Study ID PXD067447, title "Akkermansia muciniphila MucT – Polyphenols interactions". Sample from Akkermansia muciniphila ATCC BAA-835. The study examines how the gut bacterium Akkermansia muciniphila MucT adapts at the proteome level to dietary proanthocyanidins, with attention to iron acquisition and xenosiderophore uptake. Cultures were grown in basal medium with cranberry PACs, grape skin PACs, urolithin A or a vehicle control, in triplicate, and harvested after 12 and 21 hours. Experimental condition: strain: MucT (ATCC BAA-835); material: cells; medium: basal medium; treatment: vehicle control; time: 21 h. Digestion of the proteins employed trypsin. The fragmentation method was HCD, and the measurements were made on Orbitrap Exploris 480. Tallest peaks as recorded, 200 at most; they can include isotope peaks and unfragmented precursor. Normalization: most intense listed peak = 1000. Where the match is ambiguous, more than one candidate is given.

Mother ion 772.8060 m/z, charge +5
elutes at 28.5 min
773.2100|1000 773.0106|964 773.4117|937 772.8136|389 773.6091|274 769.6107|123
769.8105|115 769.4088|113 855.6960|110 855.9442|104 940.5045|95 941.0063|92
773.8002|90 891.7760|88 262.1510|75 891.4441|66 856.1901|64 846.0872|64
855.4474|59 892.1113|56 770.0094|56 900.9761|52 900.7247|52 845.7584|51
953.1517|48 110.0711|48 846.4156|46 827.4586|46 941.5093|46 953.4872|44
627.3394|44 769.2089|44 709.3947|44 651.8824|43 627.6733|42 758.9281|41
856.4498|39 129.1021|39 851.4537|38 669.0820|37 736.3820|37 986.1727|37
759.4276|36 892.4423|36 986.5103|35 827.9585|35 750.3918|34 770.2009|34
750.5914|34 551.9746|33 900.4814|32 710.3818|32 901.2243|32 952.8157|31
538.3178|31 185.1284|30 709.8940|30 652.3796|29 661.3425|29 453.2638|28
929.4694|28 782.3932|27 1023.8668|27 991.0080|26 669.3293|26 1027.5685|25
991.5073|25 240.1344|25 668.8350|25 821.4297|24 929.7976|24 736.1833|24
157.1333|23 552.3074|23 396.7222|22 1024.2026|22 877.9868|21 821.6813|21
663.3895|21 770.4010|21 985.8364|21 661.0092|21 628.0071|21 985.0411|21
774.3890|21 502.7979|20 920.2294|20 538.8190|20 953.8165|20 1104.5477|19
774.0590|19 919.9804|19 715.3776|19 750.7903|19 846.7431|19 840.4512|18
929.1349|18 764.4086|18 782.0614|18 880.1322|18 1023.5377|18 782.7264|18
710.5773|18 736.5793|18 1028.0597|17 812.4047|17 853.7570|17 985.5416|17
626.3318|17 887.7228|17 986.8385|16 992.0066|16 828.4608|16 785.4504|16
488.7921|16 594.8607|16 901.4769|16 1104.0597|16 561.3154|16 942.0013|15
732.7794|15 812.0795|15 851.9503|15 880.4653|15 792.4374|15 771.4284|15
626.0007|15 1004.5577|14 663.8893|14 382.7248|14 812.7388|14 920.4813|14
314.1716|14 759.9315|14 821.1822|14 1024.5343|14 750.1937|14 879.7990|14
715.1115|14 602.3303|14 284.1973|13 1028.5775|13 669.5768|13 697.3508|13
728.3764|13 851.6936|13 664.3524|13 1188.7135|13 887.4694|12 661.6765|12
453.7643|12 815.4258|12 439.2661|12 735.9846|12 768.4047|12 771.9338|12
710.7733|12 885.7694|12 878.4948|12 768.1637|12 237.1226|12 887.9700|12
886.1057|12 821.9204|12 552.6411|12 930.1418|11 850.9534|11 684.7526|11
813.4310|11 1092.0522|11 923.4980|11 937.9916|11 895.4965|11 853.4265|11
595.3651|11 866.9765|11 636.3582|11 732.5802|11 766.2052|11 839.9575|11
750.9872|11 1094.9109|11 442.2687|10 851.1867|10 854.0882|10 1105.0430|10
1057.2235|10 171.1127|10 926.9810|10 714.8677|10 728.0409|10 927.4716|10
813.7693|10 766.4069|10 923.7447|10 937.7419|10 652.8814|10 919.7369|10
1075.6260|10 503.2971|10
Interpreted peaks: 110.0711 imm H, 157.1333 a2, 171.1127 internal VA, 185.1284 b2, 262.1510 y2, 284.1973 internal LVA, 314.1716 b3, 396.7222 b7^2, 442.2687 b4, 453.2638 b8^2, 453.7643 b8^2+i, 502.7979 b9^2, 503.2971 b9^2+i, 538.3178 b10^2, 538.8190 b10^2+i, 551.9746 y14^3, 552.3074 y14^3+i, 552.6411 y14^3+2i, 561.3154 b5-18, 594.8607 b11^2, 595.3651 b11^2+i, 627.3394 y16^3, 627.6733 y16^3+i, 628.0071 y16^3+2i, 651.8824 y11^2, 652.3796 y11^2+i, 652.8814 y11^2+2i, 661.0092 b17^3, 661.3425 b17^3+i, 661.6765 b17^3+2i, 663.3895 b12^2, 663.8893 b12^2+i, 709.3947 y12^2, 709.8940 y12^2+i, 728.0409 y18^3, 728.3764 y18^3+i, 735.9846 y31^5, 736.1833 y31^5+i, 736.3820 b19^3, 750.1937 y32^5, 750.3918 y32^5+i, 750.5914 y32^5+2i, 750.7903 y32^5+3i, 758.9281 y13^2, 759.4276 y13^2+i, 759.9315 y13^2+2i, 769.2089 precursor-18^5, 769.4088 precursor-17^5, 769.6107 precursor-17^5+i, 769.8105 precursor-17^5+2i, 770.0094 precursor-17^5+3i, 782.0614 b20^3, 782.3932 b20^3+i, 782.7264 b20^3+2i, 785.4504 y7, 792.4374 b7, 812.0795 y20^3, 827.4586 y14^2, 827.9585 y14^2+i, 828.4608 y14^2+2i, 839.9575 b15^2, 845.7584 y21^3, 846.0872 y21^3+i, 846.4156 y21^3+2i, 846.7431 y21^3+3i, 853.4265 b22^3, 853.7570 b22^3+i, 854.0882 b22^3+2i, 891.4441 y22^3, 891.7760 y22^3+i, 892.1113 y22^3+2i, 892.4423 y22^3+3i, 926.9810 b16^2, 929.1349 y23^3, 929.4694 y23^3+i, 929.7976 y23^3+2i, 940.5045 y16^2, 941.0063 y16^2+i, 941.5093 y16^2+2i, 952.8157 y24^3, 953.1517 y24^3+i, 953.4872 y24^3+2i, 953.8165 y24^3+3i, 985.8364 y25^3, 986.1727 y25^3+i, 986.5103 y25^3+2i, 986.8385 y25^3+3i, 991.0080 b17^2, 991.5073 b17^2+i, 992.0066 b17^2+2i, 1023.5377 y26^3, 1023.8668 y26^3+i, 1024.2026 y26^3+2i, 1024.5343 y26^3+3i, 1075.6260 b10, 1104.0597 b19^2, 1188.7135 b11
Hits:
1. LAEKHNVLVALHTDHC[+71.0371]QPEHVDTFLRPLIAESR 0.70
2. anything else 0.30